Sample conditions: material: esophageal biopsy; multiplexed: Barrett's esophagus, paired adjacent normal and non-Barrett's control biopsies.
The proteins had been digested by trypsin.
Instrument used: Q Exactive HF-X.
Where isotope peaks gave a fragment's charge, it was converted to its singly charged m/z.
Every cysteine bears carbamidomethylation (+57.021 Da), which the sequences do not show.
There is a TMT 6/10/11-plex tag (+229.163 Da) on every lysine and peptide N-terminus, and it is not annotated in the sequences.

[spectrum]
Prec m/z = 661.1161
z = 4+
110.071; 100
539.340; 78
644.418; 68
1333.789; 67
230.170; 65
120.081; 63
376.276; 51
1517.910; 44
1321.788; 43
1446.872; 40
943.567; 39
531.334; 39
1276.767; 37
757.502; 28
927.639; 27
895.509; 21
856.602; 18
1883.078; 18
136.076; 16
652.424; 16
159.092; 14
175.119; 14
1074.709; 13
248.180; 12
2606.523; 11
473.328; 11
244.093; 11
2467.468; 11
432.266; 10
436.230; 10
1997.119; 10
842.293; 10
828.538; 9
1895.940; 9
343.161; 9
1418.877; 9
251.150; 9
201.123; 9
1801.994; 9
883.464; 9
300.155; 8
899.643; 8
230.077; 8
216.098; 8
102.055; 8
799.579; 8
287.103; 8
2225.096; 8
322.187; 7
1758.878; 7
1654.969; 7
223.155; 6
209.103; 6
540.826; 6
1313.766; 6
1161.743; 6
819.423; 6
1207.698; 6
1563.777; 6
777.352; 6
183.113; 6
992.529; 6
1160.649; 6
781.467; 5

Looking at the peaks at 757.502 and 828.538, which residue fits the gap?
Between the peaks lies a gap of 71.036, matching alanine (A), for which the residue mass is 71.037.

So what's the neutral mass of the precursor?
The value is 2640.435 Da, the product of (m/z − 1.00728) and 4.

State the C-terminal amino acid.
K, lysine.

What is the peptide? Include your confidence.
TTVLLADINDFNTVNEIYK
Confidence in the match: high, 99%

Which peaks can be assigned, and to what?
imm E	102.06
imm F	120.08
imm Y	136.08
tag ion	230.17
internal LAD	300.16
internal DIN	343.16
y1	376.28
b2	432.27
b3	531.33
y2	539.34
b4	644.42
y3	652.42
b5	757.50
y4	781.47
b6	828.54
y5	895.51
b7	943.57